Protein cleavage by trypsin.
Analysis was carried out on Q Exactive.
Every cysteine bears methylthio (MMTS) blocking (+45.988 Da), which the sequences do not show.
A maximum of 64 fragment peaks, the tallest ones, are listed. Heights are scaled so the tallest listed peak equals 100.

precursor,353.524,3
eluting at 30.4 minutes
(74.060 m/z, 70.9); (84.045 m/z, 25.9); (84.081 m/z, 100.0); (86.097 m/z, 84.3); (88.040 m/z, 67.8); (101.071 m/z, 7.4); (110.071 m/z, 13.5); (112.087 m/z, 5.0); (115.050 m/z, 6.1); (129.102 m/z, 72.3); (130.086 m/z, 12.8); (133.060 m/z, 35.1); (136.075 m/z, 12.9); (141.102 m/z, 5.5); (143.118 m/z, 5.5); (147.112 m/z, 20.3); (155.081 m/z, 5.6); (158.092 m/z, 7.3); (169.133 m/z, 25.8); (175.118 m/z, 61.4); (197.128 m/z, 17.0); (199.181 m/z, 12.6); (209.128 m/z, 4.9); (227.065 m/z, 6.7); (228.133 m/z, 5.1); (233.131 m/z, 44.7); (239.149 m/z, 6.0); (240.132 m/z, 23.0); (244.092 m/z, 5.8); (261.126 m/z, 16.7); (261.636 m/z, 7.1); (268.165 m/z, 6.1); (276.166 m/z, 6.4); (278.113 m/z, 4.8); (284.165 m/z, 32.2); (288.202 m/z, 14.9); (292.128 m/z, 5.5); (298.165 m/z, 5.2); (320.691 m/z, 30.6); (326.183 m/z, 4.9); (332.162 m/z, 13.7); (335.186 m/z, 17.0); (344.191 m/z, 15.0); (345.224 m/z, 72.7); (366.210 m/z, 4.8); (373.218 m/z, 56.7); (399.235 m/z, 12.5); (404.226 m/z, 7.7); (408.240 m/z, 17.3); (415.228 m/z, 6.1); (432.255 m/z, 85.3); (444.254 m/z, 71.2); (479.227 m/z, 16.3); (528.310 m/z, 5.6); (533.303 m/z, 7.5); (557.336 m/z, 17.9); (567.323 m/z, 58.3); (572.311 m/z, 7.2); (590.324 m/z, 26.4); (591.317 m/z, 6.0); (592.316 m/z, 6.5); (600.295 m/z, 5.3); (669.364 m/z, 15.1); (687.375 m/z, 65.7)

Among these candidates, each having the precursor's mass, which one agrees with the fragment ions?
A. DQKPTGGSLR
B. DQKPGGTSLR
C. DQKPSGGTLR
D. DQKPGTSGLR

Option D.

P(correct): 0.99
Labelled peaks: 175.118 y1+; 288.202 y2+; 345.224 y3+; 432.255 y4+; 533.303 y5+; 590.324 y6+; 687.375 y7+; 344.191 y7++; 408.240 y8++; 244.092 b2+; 158.092 y1-NH3+; 415.228 y4-NH3+; 572.311 y6-H2O+; 669.364 y7-H2O+; 335.186 y7-H2O++; 399.235 y8-H2O++; 227.065 b2-NH3+; 88.040 a1+; 74.060 imm. T; 84.045 imm. Q-NH3; 84.081 imm. K-NH3; 86.097 imm. L/I; 101.071 imm. Q; 112.087 imm. R-NH3